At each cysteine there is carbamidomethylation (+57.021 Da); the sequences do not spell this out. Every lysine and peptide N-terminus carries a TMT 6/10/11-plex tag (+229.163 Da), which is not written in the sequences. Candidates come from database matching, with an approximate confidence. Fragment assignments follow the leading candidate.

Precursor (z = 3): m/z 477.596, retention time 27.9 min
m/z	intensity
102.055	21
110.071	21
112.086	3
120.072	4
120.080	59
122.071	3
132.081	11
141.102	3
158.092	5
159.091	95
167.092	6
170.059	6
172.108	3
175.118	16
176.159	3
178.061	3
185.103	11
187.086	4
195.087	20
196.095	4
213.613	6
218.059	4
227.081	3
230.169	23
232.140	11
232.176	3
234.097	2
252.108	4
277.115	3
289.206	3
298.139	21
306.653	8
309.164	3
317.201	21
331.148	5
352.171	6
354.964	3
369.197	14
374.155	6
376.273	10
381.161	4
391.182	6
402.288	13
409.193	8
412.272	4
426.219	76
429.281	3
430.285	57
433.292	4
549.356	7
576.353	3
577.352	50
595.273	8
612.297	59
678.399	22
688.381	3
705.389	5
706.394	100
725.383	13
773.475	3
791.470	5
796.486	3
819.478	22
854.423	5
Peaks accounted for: 175.118 y(1) | 232.140 y(2) | 369.197 y(3) | 185.103 y(3)++ | 426.219 y(4) | 213.613 y(4)++ | 612.297 y(5) | 306.653 y(5)++ | 725.383 y(6) | 854.423 y(7) | 317.201 b(1) | 430.285 b(2) | 577.352 b(3) | 706.394 b(4) | 819.478 b(5) | 158.092 y(1)-NH3 | 352.171 y(3)-NH3 | 409.193 y(4)-NH3 | 595.273 y(5)-NH3 | 298.139 y(5)-NH3++ | 412.272 b(2)-H2O | 688.381 b(4)-H2O | 289.206 a(1) | 402.288 a(2) | 549.356 a(3) | 678.399 a(4) | 167.092 int(GH-CO) | 195.087 int(GH) | 252.108 int(GHG) | 277.115 int(FE) | 102.055 E immonium | 110.071 H immonium | 112.086 R-NH3 immonium | 120.080 F immonium | 159.091 W immonium | 230.169 intact tag
ID: SIFELWGHGR [99%]
PTMs: only the fixed ones
Share of listed intensity explained: 87%
Backbone bonds with an ion: 9 of 9
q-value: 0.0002
Species: Gallus gallus
Residues whose order the peaks leave open: none

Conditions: Species of origin: Gallus gallus. The study examines how reticuloendotheliosis virus infection changes the proteome of the chicken bursa of Fabricius over time. Uninfected control chickens were compared with chickens 7, 14, 21 and 28 days after intraperitoneal infection, three chickens per group, using TMT labelling with all groups pooled in each multiplexed set. Experimental condition: strain: specific-pathogen-free chicken; material: bursa of Fabricius; fraction: 5. The protease here was trypsin. Spectra from Q Exactive Plus, fragmentation method HCD.